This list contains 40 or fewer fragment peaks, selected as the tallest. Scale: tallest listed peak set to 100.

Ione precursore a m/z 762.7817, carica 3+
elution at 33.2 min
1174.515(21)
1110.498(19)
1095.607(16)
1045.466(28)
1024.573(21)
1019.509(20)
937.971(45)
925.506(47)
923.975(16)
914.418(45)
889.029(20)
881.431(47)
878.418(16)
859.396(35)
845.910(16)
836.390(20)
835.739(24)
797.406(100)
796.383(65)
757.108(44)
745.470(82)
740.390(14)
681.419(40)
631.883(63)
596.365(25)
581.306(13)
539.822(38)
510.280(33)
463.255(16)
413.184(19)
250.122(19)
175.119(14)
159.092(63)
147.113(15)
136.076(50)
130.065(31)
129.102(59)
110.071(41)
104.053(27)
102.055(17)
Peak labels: 797.41 -> y7, 745.47 -> b13^2, 631.88 -> b11^2, 925.51 -> y8, 757.11 -> precursor-17^3, 110.07 -> immonium H, 681.42 -> b12^2, 539.82 -> b9^2, 510.28 -> y4, 104.05 -> immonium M, 596.37 -> b10^2, 1024.57 -> y9, 889.03 -> b16^2, 102.06 -> immonium E, 463.26 -> y8^2, 1095.61 -> y10, 740.39 -> y6, 175.12 -> y1
First choice: ARRPELLLELAVKGMVPHTR (0.90)
Calculated mass: 2285.3154 Da | Precursor error: +3.4 ppm | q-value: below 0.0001 | Taxon: Akkermansia muciniphila | Measured neutral mass: 2285.323 Da
Apparently also in the isolation window: TLHTQYDWEMPEWVRMDPQQKEAWYNYHK [z=5] - 147.11 -> y1, 581.31 -> b5, 859.40 -> b7, 1110.50 -> y8, 1174.52 -> b9

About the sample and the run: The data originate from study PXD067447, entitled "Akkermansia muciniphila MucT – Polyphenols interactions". The sample derives from Akkermansia muciniphila ATCC BAA-835. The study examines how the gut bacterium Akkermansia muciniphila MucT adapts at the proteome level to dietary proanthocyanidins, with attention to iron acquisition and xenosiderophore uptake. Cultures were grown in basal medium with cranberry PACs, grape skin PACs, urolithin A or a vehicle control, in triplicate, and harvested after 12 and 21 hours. The sample: strain: MucT (ATCC BAA-835); material: cells; medium: basal medium; treatment: vehicle control; time: 21 h. The proteins were cleaved with trypsin. Spectra were acquired by HCD fragmentation; the instrument was Orbitrap Exploris 480.